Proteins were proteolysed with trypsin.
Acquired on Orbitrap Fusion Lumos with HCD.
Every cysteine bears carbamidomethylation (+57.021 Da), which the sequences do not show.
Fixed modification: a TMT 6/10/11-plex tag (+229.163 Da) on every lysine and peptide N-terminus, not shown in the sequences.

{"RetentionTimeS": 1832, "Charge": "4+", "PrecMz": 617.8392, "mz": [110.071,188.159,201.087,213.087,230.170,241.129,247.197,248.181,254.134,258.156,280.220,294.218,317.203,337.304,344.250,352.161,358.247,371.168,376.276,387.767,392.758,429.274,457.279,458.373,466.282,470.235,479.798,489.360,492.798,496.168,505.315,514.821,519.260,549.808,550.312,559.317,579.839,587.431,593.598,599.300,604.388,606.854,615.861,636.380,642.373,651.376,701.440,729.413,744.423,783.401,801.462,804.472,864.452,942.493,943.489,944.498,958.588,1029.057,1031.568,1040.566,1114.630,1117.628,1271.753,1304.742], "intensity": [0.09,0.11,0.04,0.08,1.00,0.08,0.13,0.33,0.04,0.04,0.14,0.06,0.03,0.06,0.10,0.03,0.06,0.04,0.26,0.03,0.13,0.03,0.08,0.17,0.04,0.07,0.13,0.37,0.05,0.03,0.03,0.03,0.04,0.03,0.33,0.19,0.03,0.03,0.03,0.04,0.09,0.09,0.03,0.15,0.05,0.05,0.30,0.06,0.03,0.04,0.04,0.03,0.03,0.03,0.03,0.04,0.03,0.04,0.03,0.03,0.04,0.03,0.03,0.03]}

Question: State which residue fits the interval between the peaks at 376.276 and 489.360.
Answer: The separation is 113.084, consistent with leucine or isoleucine (L/I) at residue mass 113.084.

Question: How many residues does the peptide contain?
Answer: Residue count: 15.

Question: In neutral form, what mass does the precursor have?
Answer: Using (m/z − 1.00728) × 4, the mass is 2467.328 Da.

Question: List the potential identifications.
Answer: KQS(ph)EADLAETRPDLK
Probability correct: 0.99

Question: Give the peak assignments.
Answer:
376.28,y1+
489.36,y2+
604.39,y3+
701.44,y4+
429.27,y5++
958.59,y6+
479.80,y6++
579.84,y8++
1271.75,y9+
636.38,y9++
729.41,y11++
587.43,b1+
294.22,b1++
358.25,b2++
599.30,b6++
392.76,b3-H3PO4++
457.28,b4-H3PO4++
492.80,b5-H3PO4++
550.31,b6-H3PO4++
606.85,b7-H3PO4++
642.37,b8-H3PO4++
470.24,internal TRPD
230.17,cleaved tag